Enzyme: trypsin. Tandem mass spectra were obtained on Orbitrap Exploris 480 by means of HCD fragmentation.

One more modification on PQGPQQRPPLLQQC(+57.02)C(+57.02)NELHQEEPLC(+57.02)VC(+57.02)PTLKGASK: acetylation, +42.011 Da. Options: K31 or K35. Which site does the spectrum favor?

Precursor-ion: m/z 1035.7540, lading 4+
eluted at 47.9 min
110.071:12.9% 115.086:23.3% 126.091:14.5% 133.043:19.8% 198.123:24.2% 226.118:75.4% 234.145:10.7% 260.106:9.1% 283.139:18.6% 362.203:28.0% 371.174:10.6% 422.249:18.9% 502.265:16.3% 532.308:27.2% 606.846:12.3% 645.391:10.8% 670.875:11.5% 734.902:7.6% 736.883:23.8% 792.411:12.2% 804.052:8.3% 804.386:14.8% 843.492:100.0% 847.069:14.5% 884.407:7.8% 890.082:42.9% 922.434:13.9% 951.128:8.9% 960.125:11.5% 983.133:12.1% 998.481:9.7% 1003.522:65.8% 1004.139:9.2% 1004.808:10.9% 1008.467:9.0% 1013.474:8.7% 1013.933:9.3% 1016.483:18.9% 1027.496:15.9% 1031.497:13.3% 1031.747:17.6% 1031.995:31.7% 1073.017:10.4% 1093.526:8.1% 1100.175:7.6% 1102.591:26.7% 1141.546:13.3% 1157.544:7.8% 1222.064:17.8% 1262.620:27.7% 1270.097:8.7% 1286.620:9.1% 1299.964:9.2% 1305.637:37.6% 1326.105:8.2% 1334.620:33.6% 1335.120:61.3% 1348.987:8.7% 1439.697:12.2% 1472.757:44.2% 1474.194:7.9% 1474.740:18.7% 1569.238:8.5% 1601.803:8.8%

The modification is located at K31, i.e. PQGPQQRPPLLQQC(+57.02)C(+57.02)NELHQEEPLC(+57.02)VC(+57.02)PTLK(+42.01)GASK. What is seen for y2 at 234.145 and y4 at 362.203 fits K31 and does not fit K35.

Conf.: 0.90
Peak assignments: 843.492 y8, 226.118 b2, 1003.522 y9, 1335.120 b22 2+ isotope, 1472.757 y13, 890.082 b22 3+, 1305.637 y33 3+, 1334.620 b22 2+, 1031.995 precursor-NH3 4+ 2nd isotope, 362.203 y4, 1262.620 y11, 532.308 y5, 1102.591 y10, 198.123 a2, 736.883 y13 2+, 133.043 immonium C(cam), 1016.483 b17 2+, 422.249 y8 2+, 283.139 b3, 1031.747 precursor-NH3 4+ isotope, 502.265 y9 2+, 804.386 b20 3+ isotope, 126.091 immonium K(ac)-NH3, 847.069 b21 3+, 922.434 b23 3+, 1141.546 b19 2+, 1031.497 precursor-NH3 4+, 110.071 immonium H, 606.846 b11 2+, 1439.697 b24 2+, 792.411 b7, 670.875 b12 2+, 960.125 b24 3+, 645.391 y6, 234.145 y2, 371.174 internal PLC(+57.02), 1073.017 b18 2+, 998.481 y17 2+, 260.106 internal C(+57.02)V, 1286.620 y32 3+, 1601.803 y14, 1013.474 b25 3+, 1270.097 b21 2+, 1569.238 b26 2+, 804.052 b20 3+, 1326.105 b22-NH3 2+, 734.902 b13 2+